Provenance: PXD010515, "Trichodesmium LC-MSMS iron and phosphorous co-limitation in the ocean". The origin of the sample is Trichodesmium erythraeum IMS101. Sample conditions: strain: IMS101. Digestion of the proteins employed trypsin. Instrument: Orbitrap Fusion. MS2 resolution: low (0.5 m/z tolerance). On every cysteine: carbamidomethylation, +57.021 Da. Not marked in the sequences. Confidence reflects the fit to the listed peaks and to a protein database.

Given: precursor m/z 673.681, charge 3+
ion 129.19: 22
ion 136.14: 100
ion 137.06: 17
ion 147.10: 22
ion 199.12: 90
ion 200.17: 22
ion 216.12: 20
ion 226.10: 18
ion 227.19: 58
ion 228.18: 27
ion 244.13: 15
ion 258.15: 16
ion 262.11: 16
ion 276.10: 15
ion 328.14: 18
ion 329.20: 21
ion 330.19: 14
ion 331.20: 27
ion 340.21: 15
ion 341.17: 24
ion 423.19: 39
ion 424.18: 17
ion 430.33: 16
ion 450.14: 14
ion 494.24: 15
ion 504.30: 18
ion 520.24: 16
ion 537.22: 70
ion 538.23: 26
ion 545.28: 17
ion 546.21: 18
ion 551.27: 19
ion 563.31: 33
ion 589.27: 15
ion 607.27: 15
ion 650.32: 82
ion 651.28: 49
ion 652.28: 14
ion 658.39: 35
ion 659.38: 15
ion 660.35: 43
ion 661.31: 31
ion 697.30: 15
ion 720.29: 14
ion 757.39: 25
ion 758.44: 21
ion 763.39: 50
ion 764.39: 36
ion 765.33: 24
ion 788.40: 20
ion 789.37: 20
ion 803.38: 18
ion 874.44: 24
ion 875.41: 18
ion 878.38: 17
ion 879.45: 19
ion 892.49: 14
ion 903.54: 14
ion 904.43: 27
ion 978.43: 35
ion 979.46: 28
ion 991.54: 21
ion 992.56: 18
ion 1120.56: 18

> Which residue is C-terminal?
K = lysine.

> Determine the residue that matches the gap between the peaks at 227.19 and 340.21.
That is a gap of 113.02, so it matches leucine or isoleucine (L/I) (residue mass 113.08).

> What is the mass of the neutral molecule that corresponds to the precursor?
Using (m/z − 1.00728) × 3, the mass is 2018.021 Da.

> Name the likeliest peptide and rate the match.
LLICGYSAYSQIINFEK
Probability: 0.99

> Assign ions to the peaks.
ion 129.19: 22 unassigned
ion 136.14: 100 immonium Y
ion 137.06: 17 unassigned
ion 147.10: 22 y1
ion 199.12: 90 a2
ion 200.17: 22 unassigned
ion 216.12: 20 unassigned
ion 226.10: 18 unassigned
ion 227.19: 58 b2
ion 228.18: 27 unassigned
ion 244.13: 15 unassigned
ion 258.15: 16 y2-H2O
ion 262.11: 16 unassigned
ion 276.10: 15 y2
ion 328.14: 18 unassigned
ion 329.20: 21 unassigned
ion 330.19: 14 unassigned
ion 331.20: 27 unassigned
ion 340.21: 15 b3
ion 341.17: 24 unassigned
ion 423.19: 39 y3
ion 424.18: 17 unassigned
ion 430.33: 16 unassigned
ion 450.14: 14 unassigned
ion 494.24: 15 unassigned
ion 504.30: 18 unassigned
ion 520.24: 16 y4-NH3
ion 537.22: 70 y4
ion 538.23: 26 y4 13C
ion 545.28: 17 unassigned
ion 546.21: 18 unassigned
ion 551.27: 19 unassigned
ion 563.31: 33 unassigned
ion 589.27: 15 unassigned
ion 607.27: 15 y10 2+
ion 650.32: 82 y5
ion 651.28: 49 unassigned
ion 652.28: 14 unassigned
ion 658.39: 35 unassigned
ion 659.38: 15 unassigned
ion 660.35: 43 unassigned
ion 661.31: 31 unassigned
ion 697.30: 15 unassigned
ion 720.29: 14 b6
ion 757.39: 25 unassigned
ion 758.44: 21 unassigned
ion 763.39: 50 y6
ion 764.39: 36 unassigned
ion 765.33: 24 unassigned
ion 788.40: 20 unassigned
ion 789.37: 20 b7-H2O
ion 803.38: 18 unassigned
ion 874.44: 24 y7-NH3
ion 875.41: 18 unassigned
ion 878.38: 17 b8
ion 879.45: 19 unassigned
ion 892.49: 14 unassigned
ion 903.54: 14 unassigned
ion 904.43: 27 unassigned
ion 978.43: 35 y8
ion 979.46: 28 y8 13C
ion 991.54: 21 unassigned
ion 992.56: 18 unassigned
ion 1120.56: 18 unassigned

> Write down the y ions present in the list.
y1, y2, y3, y4, y5, y6, y8 and y10.

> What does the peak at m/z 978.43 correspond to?
The signal at m/z 978.43 is annotated y8: the last 8 residues (SQIINFEK), charge 1+.

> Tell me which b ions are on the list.
b2, b3, b6 and b8.

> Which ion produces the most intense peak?
You are looking at immonium Y at m/z 136.14, which corresponds to the immonium ion of tyrosine.